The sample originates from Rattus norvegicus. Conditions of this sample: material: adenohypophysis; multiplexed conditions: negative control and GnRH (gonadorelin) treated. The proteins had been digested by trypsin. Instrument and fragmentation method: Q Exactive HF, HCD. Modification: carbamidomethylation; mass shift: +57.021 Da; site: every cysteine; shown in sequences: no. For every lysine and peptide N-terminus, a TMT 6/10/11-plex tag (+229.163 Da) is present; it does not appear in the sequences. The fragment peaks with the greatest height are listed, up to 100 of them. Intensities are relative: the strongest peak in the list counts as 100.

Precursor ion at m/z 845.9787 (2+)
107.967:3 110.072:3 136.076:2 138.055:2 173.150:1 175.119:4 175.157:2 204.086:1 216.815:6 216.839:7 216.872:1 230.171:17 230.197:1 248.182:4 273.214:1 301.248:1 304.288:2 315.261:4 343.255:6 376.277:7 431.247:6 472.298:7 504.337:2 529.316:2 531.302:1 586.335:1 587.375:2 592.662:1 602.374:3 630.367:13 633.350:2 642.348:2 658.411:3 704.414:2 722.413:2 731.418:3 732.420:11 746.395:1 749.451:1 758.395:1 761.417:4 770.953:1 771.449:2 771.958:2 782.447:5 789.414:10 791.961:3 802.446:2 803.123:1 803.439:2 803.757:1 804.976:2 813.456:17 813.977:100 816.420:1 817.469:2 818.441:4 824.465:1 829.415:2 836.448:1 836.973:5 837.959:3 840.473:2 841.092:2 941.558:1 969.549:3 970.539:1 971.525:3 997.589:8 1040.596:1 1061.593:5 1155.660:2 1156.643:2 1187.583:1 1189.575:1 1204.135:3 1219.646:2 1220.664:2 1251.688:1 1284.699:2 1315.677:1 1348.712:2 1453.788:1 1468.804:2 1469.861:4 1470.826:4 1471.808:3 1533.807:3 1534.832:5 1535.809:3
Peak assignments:
y1	376.28
y2	504.34
y4	722.41
y7	1061.59
y7++	531.30
y9	1219.65
y10	1348.71
b1	343.26
b2	472.30
b3	529.32
b4	630.37
b7	969.55
b8	1040.60
b10	1315.68
y3-CH4SO	587.38
y4-CH4SO	658.41
y7-CH4SO	997.59
y9-CH4SO	1155.66
y10-CH4SO	1284.70
b10-CH4SO	1251.69
a1	315.26
a4	602.37
a7	941.56
p-CH4SO++	813.98
p-H2O++	836.97
cleaved tag	230.17
Peptide matches:
* IEGTPLEAM[+15.9949]QK 0.99
Modifications: oxidation on M9
Error: +3.0 ppm
Intensity explained: 53%
Precursor neutral mass: 1689.943 Da
Stretches of unproven order: P5-E7